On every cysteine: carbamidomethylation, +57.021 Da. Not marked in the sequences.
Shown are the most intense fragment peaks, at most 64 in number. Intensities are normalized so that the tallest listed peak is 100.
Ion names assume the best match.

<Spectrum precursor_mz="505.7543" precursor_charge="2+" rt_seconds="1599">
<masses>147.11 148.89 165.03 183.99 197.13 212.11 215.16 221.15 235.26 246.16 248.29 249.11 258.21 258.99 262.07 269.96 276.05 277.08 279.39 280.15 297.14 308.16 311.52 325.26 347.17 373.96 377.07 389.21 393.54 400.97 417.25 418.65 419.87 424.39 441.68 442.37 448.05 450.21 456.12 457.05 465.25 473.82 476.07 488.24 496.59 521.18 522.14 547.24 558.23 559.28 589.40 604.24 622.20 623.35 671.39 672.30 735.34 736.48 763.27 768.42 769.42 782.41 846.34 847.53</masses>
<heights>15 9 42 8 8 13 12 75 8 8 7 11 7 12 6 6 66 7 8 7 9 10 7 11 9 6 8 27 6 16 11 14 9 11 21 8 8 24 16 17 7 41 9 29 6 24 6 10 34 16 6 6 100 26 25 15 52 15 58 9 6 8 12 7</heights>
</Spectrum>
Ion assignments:
y1 147.11
y2 246.16
y4 450.21
y5 521.18
y6 622.20
y6++ 311.52
y7 735.34
b2 276.05
b3 389.21
y6-H2O 604.24
b2-NH3 258.99
b8-H2O or y8-NH3 846.34
y5 isotope 522.14
y6 isotope 623.35
y7 isotope 736.48
Hits:
1. M[Oxidation]QITAGM[Oxidation]VK: firm
Molecular formula: C41H75N11O14S2
Monoisotopic mass: 1009.4936 Da
Mass error: +0.4 ppm
Matched intensity: 36%
Backbone bonds with an ion: 6 of 8
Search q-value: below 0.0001
Neutral mass: 1009.494 Da
Stretches of unproven order: M1-Q2, G6-M7

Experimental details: The material is from Filifactor alocis. The sample: material: cells; medium: fastidious anaerobe agar; time: 3 days; extract: tryptic digest (PreOmics iST). Protein digestion was performed with trypsin. Instrument: Orbitrap Fusion, HCD. Fragments were measured at unit resolution, so match them within 0.5 m/z.